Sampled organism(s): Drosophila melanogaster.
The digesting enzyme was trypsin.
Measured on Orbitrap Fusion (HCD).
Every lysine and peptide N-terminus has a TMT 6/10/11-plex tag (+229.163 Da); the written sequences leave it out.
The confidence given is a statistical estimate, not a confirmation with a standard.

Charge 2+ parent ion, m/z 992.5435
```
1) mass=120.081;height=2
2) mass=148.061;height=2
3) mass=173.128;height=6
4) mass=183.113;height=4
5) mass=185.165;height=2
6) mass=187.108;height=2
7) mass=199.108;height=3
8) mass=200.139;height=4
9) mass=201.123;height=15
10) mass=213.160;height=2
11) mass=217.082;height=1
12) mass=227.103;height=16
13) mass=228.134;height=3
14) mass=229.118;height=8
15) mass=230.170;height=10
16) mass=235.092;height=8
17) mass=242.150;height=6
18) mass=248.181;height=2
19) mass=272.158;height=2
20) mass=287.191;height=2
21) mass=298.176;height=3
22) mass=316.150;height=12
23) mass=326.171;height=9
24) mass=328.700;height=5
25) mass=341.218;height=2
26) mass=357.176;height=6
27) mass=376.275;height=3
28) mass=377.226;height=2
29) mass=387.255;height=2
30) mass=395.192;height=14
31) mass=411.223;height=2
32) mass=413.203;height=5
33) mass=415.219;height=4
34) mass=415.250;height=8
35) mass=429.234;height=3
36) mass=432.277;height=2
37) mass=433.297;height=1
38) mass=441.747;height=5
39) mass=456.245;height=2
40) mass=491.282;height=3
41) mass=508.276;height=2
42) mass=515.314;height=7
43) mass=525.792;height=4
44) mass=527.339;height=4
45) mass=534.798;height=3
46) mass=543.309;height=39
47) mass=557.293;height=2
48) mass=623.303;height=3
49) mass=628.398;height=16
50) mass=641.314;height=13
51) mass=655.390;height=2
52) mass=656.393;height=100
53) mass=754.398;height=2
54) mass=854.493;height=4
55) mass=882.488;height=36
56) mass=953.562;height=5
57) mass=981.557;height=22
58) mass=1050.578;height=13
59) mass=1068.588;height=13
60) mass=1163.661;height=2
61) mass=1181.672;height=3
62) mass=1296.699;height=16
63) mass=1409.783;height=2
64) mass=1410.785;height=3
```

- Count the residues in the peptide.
  Number of residues: 16.

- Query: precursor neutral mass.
  1983.072 Da, from (m/z − 1.00728) × 2.

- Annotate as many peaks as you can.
  148.061 y1 +E; 235.092 y2 +S; 287.191 b1 +G; 415.250 b2 +Q; 543.309 b3 +Q; 656.393 b4 +L; 882.488 b6 +PE; 981.557 b7 +V; 1068.588 b8 +S; 1181.672 b9 +I; 1296.699 b10 +D; 1409.783 b11 +L; 217.082 y2-18; 429.234 y4-18; 557.293 y5-18; 1050.578 b8-18; 1163.661 b9-18; 387.255 a2; 515.314 a3; 628.398 a4; 854.493 a6; 953.562 a7; 173.128 int SI-28; 183.113 int SI-18; 185.165 int VL-28; 187.108 int VS; 199.108 int PE-28; 200.139 int QV-28; 201.123 int SI; 213.160 int VL; 227.103 int PE; 228.134 int QV; 229.118 int EV; 242.150 int QL; 316.150 int EVS; 326.171 int PEV; 341.218 int LQV; 357.176 int DLQ; 413.203 int PEVS; 415.219 int VSID; 456.245 int DLQV; 641.314 int PEVSID; 230.170 cleaved tag; 1410.785 b11 iso1

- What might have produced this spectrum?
  GQQLPEVSIDLQVLSE
Match confidence: almost certain, 99%
Could also be: none

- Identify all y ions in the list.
  y1 and y2.

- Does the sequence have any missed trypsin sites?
  No, none.

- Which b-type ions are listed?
  b1, b2, b3, b4, b6, b7, b8, b9, b10 and b11.